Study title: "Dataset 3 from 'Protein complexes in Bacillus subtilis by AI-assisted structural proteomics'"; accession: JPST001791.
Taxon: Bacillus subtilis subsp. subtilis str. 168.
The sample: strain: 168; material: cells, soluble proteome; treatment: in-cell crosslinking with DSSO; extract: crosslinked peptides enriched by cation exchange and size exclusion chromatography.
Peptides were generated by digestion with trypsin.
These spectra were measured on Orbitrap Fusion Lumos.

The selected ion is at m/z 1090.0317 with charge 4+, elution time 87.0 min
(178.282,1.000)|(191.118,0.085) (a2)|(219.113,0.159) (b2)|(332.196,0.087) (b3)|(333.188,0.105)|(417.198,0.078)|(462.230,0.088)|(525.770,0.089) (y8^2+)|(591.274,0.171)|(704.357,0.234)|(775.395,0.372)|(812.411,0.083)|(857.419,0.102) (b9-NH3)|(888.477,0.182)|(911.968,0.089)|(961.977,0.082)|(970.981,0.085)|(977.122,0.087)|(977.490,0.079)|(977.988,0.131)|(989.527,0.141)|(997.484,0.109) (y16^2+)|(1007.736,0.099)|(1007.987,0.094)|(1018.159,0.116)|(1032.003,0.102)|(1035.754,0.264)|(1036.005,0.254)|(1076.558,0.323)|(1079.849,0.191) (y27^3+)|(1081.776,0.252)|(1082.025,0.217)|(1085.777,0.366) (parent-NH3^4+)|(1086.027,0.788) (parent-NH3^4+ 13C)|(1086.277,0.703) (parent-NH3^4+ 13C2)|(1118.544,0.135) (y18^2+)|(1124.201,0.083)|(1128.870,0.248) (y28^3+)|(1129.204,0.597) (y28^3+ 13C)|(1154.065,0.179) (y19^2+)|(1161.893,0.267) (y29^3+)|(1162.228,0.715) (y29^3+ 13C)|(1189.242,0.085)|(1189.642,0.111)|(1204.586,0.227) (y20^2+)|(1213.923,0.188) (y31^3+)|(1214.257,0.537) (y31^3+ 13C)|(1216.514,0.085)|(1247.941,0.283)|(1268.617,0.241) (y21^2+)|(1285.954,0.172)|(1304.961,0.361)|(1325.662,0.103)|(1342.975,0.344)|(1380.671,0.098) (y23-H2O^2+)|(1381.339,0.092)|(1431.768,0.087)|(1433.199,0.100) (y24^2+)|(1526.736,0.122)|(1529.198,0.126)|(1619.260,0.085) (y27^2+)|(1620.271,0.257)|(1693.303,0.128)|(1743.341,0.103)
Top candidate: AFINGNTGVVFGEWSEIQTAIEENQSKIEDYVVENDRR
Match probability: 0.90
Mods: none
Chemical formula: C190H290N52O66
Explained intensity: 46%
Backbone bonds with an ion: 13 of 37
From protein: 2,3,4,5-tetrahydropyridine-2,6-dicarboxylate N-acetyltransferase (dapH, O34981)
Protein positions: 41-78
Neutral mass: 4356.098 Da